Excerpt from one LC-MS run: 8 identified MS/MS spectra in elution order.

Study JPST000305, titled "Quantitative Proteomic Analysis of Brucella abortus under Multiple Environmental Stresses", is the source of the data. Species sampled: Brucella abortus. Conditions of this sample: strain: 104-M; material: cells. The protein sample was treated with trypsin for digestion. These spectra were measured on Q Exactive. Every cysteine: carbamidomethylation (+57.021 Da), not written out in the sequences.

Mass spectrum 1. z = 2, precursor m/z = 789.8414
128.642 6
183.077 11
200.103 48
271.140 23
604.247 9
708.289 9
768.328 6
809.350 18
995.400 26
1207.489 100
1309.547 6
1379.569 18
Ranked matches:
1) AQATPDADTSGMEER | 90%
Marked peaks: y11+ = 1207.489, b2+ = 200.103, y9+ = 995.400, b3+ = 271.140, y7+ = 809.350, y13+ = 1379.569, b2-NH3+ = 183.077, y11++ = 604.247, y6+ = 708.289

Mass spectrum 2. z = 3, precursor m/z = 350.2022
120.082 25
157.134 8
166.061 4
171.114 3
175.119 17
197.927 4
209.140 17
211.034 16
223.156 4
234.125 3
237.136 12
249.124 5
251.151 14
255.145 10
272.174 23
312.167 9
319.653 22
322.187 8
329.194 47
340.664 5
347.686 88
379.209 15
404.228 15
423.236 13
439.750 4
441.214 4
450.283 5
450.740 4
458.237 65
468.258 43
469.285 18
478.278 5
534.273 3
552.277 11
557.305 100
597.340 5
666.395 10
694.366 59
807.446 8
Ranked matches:
1) LGALHVEGPR | 99%
Marked peaks: y5+ = 557.305, y6++ = 347.686, y4+ = 458.237, y6+ = 694.366, y3+ = 329.194, y9++ = 468.258, y2+ = 272.174, internal HV-CO = 209.140, y1+ = 175.119, y7++ = 404.228, internal GALH = 379.209, internal LH = 251.151, internal HV = 237.136, y2-NH3+ = 255.145, y3-NH3+ = 312.167, y7+ = 807.446, internal ALH = 322.187, y8++ = 439.750, y4-NH3+ = 441.214, internal LH-CO = 223.156, b2+ = 171.114

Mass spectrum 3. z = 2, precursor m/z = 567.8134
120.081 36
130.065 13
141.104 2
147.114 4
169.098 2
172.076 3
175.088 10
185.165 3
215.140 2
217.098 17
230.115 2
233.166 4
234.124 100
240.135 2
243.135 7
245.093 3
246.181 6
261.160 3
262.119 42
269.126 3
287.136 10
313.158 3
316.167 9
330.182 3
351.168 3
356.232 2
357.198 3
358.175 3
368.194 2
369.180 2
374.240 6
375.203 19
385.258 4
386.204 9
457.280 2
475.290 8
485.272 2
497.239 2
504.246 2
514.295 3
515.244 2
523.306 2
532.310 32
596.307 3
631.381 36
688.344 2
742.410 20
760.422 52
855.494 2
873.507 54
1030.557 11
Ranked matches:
1) NFIEVGTQVK | 99%
Marked peaks: a2+ = 234.124, y8+ = 873.507, y7+ = 760.422, b2+ = 262.119, immonium F = 120.081, y6+ = 631.381, y5+ = 532.310, y7-H2O+ = 742.410, b3+ = 375.203, internal GTQ = 287.136, internal VGTQ = 386.204, y4+ = 475.290, internal IE = 243.135, y3+ = 374.240, y2+ = 246.181, internal FI-CO = 233.166, y1+ = 147.114, internal FI = 261.160, internal GTQ-H2O = 269.126, b2-NH3+ = 245.093, y5-H2O+ = 514.295, b3-NH3+ = 358.175, y8-H2O+ = 855.494, y3-H2O+ = 356.232, b4+ = 504.246, internal IE-CO = 215.140, internal TQ = 230.115, y4-H2O+ = 457.280

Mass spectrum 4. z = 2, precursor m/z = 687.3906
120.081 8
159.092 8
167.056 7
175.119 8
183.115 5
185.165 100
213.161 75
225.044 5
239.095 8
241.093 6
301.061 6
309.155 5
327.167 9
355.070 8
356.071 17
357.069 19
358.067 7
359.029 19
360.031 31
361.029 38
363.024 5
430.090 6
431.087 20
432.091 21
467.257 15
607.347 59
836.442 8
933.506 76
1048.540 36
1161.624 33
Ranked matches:
1) IVIDPTQPLSYK | 90%
Marked peaks: a2+ = 185.165, y8+ = 933.506, b2+ = 213.161, y5+ = 607.347, y9+ = 1048.540, y10+ = 1161.624, y8++ = 467.257, internal PTQ = 327.167, internal PTQ-H2O = 309.155

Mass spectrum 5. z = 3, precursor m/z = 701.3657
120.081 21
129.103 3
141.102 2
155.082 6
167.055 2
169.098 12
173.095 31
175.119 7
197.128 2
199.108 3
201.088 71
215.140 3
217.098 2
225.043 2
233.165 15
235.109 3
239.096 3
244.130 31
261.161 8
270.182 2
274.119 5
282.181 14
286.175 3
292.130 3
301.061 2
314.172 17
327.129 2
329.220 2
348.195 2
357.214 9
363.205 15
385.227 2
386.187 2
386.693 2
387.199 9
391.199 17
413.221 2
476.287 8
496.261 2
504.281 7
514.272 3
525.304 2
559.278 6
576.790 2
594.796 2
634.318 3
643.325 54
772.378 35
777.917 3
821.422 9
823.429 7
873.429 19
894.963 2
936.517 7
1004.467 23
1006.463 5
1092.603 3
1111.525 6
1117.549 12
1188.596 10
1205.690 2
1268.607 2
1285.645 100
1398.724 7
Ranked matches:
1) AEIFSGVIPALMTPCKPDR | 99%
Marked peaks: y11+ = 1285.645, b2+ = 201.088, y11++ = 643.325, y6+ = 772.378, internal SGV = 244.130, a2+ = 173.095, y8+ = 1004.467, immonium F = 120.081, y7+ = 873.429, internal FSGV = 391.199, b3+ = 314.172, internal IF-CO = 233.165, internal IPA = 282.181, internal PA = 169.098, y9+ = 1117.549, y10+ = 1188.596, y15++ = 821.422, y3+ = 387.199, internal SGVI = 357.214, internal IF = 261.161, y1+ = 175.119, y12+ = 1398.724, y9++ = 559.278, internal FSG-H2O = 274.119, internal FS = 235.109, y11-H2O++ = 634.318, internal FSG = 292.130, internal TP = 199.108, y14++ = 777.917, a3+ = 286.175, internal PALMT = 514.272, internal PCK = 386.187, y6++ = 386.693, y10++ = 594.796, internal PA-CO = 141.102, y11-NH3+ = 1268.607, y16++ = 894.963, internal FS-H2O = 217.098, internal GVI = 270.182, internal IFS = 348.195, internal PALM = 413.221

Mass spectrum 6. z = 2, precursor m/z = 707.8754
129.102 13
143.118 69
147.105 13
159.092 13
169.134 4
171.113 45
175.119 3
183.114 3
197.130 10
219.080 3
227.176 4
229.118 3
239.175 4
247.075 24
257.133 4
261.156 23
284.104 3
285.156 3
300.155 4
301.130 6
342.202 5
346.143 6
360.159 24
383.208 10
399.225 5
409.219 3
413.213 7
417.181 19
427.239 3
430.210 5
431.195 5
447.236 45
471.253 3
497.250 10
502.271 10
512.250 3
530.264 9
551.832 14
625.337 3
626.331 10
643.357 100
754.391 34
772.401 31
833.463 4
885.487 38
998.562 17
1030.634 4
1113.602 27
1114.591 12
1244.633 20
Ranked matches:
1) AVMDLLEPVWNK | 99%
Marked peaks: b6+ = 643.357, a2+ = 143.118, y3+ = 447.236, b2+ = 171.113, y7+ = 885.487, b7-H2O+ = 754.391, b7+ = 772.401, y9+ = 1113.602, internal MD = 247.075, internal MDL = 360.159, y2+ = 261.156, y10+ = 1244.633, b4+ = 417.181, y8+ = 998.562, y1-H2O+ = 129.102, immonium W = 159.092, a5+ = 502.271, y5-NH3+ = 626.331, internal PV = 197.130, internal PVW = 383.208, internal PVWN = 497.250, b5+ = 530.264, internal WN = 301.130, internal VMD = 346.143, y3-NH3+ = 430.210, internal DLL = 342.202, internal PV-CO = 169.134, internal LL = 227.176, b5-H2O+ = 512.250, b6-H2O+ = 625.337, internal DL = 229.118, internal MD-CO = 219.080

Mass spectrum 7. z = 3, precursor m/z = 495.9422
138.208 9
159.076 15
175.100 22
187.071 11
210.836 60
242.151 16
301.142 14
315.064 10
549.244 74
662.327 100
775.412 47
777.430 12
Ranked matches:
1) GELQLAVLIENMR | 90%
Marked peaks: y5+ = 662.327, y4+ = 549.244, y6+ = 775.412, internal LQ = 242.151, a2+ = 159.076, b2+ = 187.071

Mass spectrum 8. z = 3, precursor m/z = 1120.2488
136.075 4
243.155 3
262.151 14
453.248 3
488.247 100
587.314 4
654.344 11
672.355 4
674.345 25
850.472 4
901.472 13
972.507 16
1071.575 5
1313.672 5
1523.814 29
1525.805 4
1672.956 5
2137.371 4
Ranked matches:
1) ASASLLEPITIEAYGSTMPINQVANISVPESR | 90%
Marked peaks: y4+ = 488.247, y14+ = 1523.814, y6+ = 674.345, y9+ = 972.507, y2+ = 262.151, y8+ = 901.472, b7-H2O+ = 654.344, y10+ = 1071.575, y12+ = 1313.672, b7+ = 672.355, y5+ = 587.314, immonium Y = 136.075, internal PINQ = 453.248